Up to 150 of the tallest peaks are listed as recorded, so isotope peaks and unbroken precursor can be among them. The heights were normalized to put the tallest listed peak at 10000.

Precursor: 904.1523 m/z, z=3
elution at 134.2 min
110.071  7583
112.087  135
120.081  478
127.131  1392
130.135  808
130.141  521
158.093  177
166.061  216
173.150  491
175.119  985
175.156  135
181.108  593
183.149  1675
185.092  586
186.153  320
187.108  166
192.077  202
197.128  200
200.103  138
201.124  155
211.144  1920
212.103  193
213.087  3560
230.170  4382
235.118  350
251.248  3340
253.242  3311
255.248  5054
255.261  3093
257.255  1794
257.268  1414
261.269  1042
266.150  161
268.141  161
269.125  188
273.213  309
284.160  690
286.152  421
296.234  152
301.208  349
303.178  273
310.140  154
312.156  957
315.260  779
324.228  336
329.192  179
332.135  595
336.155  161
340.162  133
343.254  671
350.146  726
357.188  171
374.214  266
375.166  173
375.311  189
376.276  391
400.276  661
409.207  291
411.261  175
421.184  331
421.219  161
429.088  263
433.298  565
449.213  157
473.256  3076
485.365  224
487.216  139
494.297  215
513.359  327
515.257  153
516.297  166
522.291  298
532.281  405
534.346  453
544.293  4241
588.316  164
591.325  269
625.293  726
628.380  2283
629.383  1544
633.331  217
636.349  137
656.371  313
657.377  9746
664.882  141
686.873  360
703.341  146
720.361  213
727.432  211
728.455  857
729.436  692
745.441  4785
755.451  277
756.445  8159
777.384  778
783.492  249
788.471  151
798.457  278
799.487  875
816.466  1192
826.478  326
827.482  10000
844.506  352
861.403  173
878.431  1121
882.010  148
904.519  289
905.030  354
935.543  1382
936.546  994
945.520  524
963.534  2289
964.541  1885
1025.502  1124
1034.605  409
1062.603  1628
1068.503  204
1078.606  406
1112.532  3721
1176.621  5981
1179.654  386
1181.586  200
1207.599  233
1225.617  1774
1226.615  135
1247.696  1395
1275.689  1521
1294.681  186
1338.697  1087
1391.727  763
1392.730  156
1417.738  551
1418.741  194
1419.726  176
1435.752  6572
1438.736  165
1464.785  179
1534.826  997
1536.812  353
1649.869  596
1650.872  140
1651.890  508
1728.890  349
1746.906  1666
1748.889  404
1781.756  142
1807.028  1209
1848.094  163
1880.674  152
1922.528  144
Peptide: (tmt)-AGDALVAHPDVPLISFTGSTGTAQR [0.99]
Modifications: a TMT 6/10/11-plex tag on the N-terminus | Elemental formula: C116[13C]4H193N32[15N]O38 | Monoisotopic mass: 2709.4289 Da | Error: +2.3 ppm | Matched intensity: 63% | Cleavages seen: 21 of 24 | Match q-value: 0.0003 | Protein match: Aldehyde dehydrogenase 8 family, member A1 (A0A3Q2C7C0) | Species: Cyprinodon variegatus | Precursor neutral mass: 2709.435 Da
Fragment annotation: 827.48 [b7] | 657.38 [b5] | 756.45 [b6] | 110.07 [imm(H)] | 1435.75 [y14] | 1176.62 [b10] | 230.17 [cleaved tag] | 544.29 [b4] | 1112.53 [y11] | 213.09 [internal-PD] | 473.26 [b3] | 211.14 [internal-PL] | 1225.62 [y12] | 183.15 [internal-PL-CO] | 1746.91 [y17] | 629.38 [a5] | 1275.69 [b11] | 1247.70 [a11] | 127.13 [tag reporter] | 1025.50 [y10] | 878.43 [y9] | 1338.70 [y13] | 1534.83 [y15] | 175.12 [y1] | 312.16 [internal-PDV] | 799.49 [a7] | 728.46 [a6] | 130.14 [tag reporter] | 777.38 [y8] | 350.15 [internal-HPD] | 185.09 [internal-PD-CO] | 1417.74 [y14-H2O] | 130.14 [tag reporter] | 120.08 [imm(F)] | 286.15 [y2-NH3] | 532.28 [y5] | 686.87 [b12++] | 235.12 [internal-HP] | 301.21 [b1] | 1728.89 [y17-H2O] | 324.23 [internal-PLI] | 421.18 [internal-AHPD] | 273.21 [a1] | 522.29 [b9-H2O++] | 409.21 [internal-PDVP] | 303.18 [y2] | 374.21 [y3] | 1207.60 [y12-H2O] | 633.33 [y6] | 720.36 [y7] | 197.13 [internal-VP] | 1418.74 [y14-H2O isotope] | 158.09 [y1-NH3] | 411.26 [internal-PLIS] | 861.40 [y9-NH3] | 357.19 [y3-NH3] | 516.30 [a4] | 336.16 [internal-SFT] | 449.21 [internal-HPDV] | 201.12 [internal-IS] | 515.26 [y5-NH3] | 703.34 [y7-NH3] | 200.10 [internal-AQ] | 1226.62 [y12 isotope] | 112.09 [imm(R-NH3)]
Another precursor seems to contribute: (tmt)-LGLDTSFVPNTGK(tmt), charge 2, m/z 904.02; its peaks: 376.28 [y1] | 400.28 [b2] | 433.30 [y2] | 513.36 [b3] | 534.35 [y3] | 729.44 [b5] | 745.44 [y5] | 816.47 [b6] | 844.51 [y6] | 963.53 [b7] | 1062.60 [b8] | 1078.61 [y8] | 1179.65 [y9] | 1294.68 [y10] | 1464.79 [y12]

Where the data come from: Organism of origin: Cyprinodon variegatus. Recorded for this sample: run type: fraction series; material: liver; sex: male; TMT mix: 5 ethinyl estradiol 100 ng/L pools and 5 solvent control (DMSO) pools; time: 7 days exposure. Proteins were subjected to digestion with trypsin. Instrument: LTQ Orbitrap Elite.